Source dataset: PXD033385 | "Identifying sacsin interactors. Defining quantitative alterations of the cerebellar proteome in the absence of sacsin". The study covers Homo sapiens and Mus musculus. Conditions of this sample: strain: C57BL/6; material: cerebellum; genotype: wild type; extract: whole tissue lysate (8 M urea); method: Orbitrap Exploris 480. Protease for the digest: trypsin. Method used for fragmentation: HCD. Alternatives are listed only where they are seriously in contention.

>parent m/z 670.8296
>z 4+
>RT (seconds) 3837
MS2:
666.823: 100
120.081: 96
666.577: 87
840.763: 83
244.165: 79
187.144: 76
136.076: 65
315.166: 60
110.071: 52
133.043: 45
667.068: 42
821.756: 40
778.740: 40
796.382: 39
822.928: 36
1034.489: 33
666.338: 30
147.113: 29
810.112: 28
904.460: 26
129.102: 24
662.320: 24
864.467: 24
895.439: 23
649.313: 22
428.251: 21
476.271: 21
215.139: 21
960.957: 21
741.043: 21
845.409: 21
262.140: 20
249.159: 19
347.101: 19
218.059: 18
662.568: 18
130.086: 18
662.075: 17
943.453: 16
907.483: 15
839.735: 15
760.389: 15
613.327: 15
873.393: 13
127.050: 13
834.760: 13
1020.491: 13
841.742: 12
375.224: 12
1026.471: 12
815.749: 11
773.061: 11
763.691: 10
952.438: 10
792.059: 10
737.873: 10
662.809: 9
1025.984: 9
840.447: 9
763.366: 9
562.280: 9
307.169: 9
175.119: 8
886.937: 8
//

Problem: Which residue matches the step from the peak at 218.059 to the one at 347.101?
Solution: gap=129.042; residue=glutamate (E); residue mass=129.043

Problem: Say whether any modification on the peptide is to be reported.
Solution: Yes, as follows: carbamidomethylation on C1.

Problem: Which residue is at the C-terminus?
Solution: Lysine, written K.

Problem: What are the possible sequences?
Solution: C(cam)GEIREQYGIQRVEAMFHTLDK
Certainty: 99%

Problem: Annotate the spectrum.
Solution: precursor-NH3(4+) M+1 at 666.823 | immonium F at 120.081 | precursor-NH3(4+) at 666.577 | y21(3+) at 840.763 | int TL-CO at 187.144 | immonium Y at 136.076 | immonium H at 110.071 | a1 at 133.043 | precursor-NH3(4+) M+2 at 667.068 | y20(3+) at 821.756 | y19(3+) at 778.740 | y14(2+) at 822.928 | b17(2+) at 1034.489 | y1 at 147.113 | y15(2+) at 904.460 | y1-H2O at 129.102 | b15(2+) at 895.439 | y4 at 476.271 | int TL at 215.139 | b16(2+) at 960.957 | y18(3+) at 741.043 | b21(3+) at 845.409 | y2 at 262.140 | b3 at 347.101 | b2 at 218.059 | y1-NH3 at 130.086 | y6 at 760.389 | y5 at 613.327 | b7 at 873.393 | y3 at 375.224 | b16-NH3(2+) at 952.438 | y12(2+) at 737.873 | b17-NH3(2+) at 1025.984 | y5(2+) at 307.169

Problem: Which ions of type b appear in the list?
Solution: b2, b3, b7, b15, b16, b17 and b21.

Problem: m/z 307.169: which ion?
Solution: For m/z 307.169, the assignment is y5(2+): the last 5 residues (HTLDK), charge 2+.

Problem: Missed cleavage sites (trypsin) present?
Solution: 2 missed, following R5 and R12.

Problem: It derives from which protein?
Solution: Metabotropic glutamate receptor 1 (GRM1, Q13255, Homo sapiens), residues 67 to 88; it is shared, with other genes numbering 1.